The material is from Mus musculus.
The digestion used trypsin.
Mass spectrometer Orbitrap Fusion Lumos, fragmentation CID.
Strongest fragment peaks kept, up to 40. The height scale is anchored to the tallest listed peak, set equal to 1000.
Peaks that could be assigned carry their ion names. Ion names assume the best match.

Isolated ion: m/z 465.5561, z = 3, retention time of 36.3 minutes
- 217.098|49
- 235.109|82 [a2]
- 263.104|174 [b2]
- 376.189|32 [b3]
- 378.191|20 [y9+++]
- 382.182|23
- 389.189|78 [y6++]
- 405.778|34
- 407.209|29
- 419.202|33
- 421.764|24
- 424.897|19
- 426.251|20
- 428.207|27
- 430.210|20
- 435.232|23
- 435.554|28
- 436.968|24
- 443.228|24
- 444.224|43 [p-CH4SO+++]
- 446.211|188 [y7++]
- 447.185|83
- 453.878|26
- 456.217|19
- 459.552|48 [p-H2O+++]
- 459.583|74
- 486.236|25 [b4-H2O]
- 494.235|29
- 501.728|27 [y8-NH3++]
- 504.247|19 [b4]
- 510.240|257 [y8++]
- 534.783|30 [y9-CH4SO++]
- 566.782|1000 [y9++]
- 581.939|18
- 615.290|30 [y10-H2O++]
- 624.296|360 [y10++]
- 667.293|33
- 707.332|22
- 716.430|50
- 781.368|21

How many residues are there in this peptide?
Residues: 11.

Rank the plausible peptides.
{"FDLQNPSRM[Oxidation]DR": "99%"}